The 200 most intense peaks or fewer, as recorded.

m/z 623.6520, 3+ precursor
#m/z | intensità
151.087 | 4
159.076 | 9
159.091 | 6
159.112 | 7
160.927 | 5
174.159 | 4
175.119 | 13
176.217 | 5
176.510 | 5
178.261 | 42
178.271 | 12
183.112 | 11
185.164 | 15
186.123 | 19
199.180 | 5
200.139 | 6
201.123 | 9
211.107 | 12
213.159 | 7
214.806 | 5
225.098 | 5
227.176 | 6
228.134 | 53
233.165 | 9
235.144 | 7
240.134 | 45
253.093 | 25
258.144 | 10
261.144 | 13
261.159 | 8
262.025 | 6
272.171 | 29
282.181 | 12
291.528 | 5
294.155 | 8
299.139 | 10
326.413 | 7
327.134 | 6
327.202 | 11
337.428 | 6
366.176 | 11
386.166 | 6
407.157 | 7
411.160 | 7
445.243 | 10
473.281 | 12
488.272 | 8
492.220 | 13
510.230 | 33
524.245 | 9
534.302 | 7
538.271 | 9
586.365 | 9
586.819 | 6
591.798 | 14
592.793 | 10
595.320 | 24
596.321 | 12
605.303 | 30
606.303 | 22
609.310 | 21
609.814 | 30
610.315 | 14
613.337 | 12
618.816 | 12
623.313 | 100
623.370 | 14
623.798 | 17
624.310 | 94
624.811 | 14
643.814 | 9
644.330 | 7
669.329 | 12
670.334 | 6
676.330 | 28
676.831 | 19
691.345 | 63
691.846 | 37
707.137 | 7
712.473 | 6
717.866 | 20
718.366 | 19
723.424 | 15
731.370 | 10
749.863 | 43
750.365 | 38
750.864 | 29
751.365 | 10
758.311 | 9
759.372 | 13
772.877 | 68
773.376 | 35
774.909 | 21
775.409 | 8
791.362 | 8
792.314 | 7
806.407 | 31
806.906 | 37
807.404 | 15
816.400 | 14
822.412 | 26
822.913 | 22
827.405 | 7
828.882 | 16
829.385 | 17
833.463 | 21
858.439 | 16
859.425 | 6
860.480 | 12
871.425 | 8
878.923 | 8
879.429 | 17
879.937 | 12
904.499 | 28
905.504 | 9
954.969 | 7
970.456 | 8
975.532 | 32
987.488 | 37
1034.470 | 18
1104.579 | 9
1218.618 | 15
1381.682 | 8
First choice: ASVLFDTM(ox)QHHLALNR (0.99)
Elemental formula: C81H129N25O24S
Error: -1.1 ppm
Labelled peaks: 240.134 is b_3-H2O, 749.863 is y_12++, 750.365 is y_12++ 13C, 806.906 is y_13++ 13C, 806.407 is y_13++, 609.814 is y_10-H2O++, 750.864 is y_12++ 13C2, 676.330 is y_11++, 717.866 is y_12-CH4SO++, 676.831 is y_11++ 13C, 718.366 is y_12-CH4SO++ 13C, 807.404 is y_13++ 13C2, 1218.618 is y_10-H2O, 723.424 is y_6, 610.315 is y_10-H2O++ 13C, 175.119 is y_1, 618.816 is y_10++, 473.281 is y_4, 860.480 is y_7, 258.144 is b_3, 751.365 is y_12++ 13C3, 159.076 is b_2, 586.365 is y_5, 644.330 is y_11-CH4SO++, 586.819 is y_10-CH4SO++

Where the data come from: Recorded for this sample: organism: Papio (baboon). Enzyme used for proteolysis: trypsin. The measurements used Orbitrap Fusion Lumos as the mass spectrometer and HCD for fragmentation.